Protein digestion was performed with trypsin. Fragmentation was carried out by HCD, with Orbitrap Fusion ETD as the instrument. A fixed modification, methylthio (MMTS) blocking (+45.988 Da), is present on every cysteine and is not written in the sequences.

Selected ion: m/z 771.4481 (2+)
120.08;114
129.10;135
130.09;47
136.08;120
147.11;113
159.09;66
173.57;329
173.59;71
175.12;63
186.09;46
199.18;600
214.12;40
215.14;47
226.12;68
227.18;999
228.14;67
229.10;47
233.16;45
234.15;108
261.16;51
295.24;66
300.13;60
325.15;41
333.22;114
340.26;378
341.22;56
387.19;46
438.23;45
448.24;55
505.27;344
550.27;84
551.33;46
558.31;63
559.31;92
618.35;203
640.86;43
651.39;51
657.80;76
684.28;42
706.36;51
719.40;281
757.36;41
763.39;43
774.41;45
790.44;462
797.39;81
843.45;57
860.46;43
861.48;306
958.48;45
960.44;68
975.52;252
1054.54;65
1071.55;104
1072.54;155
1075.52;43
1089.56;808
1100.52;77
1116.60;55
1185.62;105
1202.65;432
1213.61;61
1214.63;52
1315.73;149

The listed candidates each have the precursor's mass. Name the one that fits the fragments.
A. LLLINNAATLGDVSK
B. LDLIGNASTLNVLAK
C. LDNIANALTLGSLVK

Option A. Ion types: b and y; matched: 15 for A, 1 for B and 1 for C.

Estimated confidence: near certain
Fragment assignments:
* 129.10 = y1-H2O
* 130.09 = y1-NH3
* 147.11 = y1
* 186.09 = internal NA
* 199.18 = a2
* 215.14 = internal TL
* 227.18 = b2
* 228.14 = internal IN
* 229.10 = internal NN
* 234.15 = y2
* 300.13 = internal NNA
* 333.22 = y3
* 340.26 = b3
* 341.22 = internal LIN
* 387.19 = internal TLGD
* 448.24 = y4
* 505.27 = y5
* 618.35 = y6
* 719.40 = y7
* 790.44 = y8
* 843.45 = y9-H2O
* 861.48 = y9
* 958.48 = y10-NH3
* 975.52 = y10
* 1071.55 = y11-H2O
* 1072.54 = y11-NH3
* 1089.56 = y11
* 1185.62 = y12-NH3
* 1202.65 = y12
* 1315.73 = y13